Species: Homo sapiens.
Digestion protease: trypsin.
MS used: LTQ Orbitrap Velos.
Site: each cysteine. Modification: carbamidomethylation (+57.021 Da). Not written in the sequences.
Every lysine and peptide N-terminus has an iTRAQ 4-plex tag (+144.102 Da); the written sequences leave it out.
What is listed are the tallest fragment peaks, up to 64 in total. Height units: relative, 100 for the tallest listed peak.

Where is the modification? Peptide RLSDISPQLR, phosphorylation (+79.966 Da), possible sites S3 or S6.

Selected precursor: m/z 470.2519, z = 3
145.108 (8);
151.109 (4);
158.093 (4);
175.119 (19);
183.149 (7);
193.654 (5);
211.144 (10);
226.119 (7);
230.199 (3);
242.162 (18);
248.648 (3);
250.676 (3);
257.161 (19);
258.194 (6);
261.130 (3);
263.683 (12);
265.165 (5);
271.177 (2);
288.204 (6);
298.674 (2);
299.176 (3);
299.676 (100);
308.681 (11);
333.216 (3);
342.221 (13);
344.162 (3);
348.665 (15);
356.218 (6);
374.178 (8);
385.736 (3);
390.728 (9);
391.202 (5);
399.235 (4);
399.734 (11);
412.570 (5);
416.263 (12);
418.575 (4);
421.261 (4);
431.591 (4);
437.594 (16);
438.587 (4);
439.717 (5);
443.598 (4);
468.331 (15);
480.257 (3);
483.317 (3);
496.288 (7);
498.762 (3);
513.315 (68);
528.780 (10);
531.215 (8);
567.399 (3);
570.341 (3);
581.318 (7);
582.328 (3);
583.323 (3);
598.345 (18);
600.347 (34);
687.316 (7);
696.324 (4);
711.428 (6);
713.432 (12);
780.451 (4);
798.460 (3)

When tested against b(4)^2 at 348.665, y(5) at 600.347 and y(6) at 713.432, the placement at S3 holds and the placement at S6 does not. Assigned site S3: RLS[Phospho]DISPQLR.

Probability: 99%
Marked peaks: 299.676 -> b(4)-H3PO4^2 | 513.315 -> y(4) | 600.347 -> y(5) | 257.161 -> y(4)^2 | 175.119 -> y(1) | 598.345 -> b(4)-H3PO4 | 242.162 -> b(3)-H3PO4^2 | 437.594 -> precursor-H3PO4^3 | 348.665 -> b(4)^2 | 713.432 -> y(6) | 416.263 -> y(3) | 399.734 -> b(6)-H3PO4^2 | 145.108 -> cleaved tag | 226.119 -> PQ internal | 496.288 -> y(4)-NH3 | 288.204 -> y(2) | 356.218 -> b(5)-H3PO4^2 | 711.428 -> b(5)-H3PO4 | 439.717 -> b(6)-H2O^2 | 399.235 -> y(3)-NH3 | 158.093 -> y(1)-NH3 | 151.109 -> b(1)^2 | 696.324 -> b(4) | 248.648 -> y(4)-NH3^2 | 798.460 -> b(6)-H3PO4 | 483.317 -> b(3)-H3PO4 | 583.323 -> y(5)-NH3 | 271.177 -> y(2)-NH3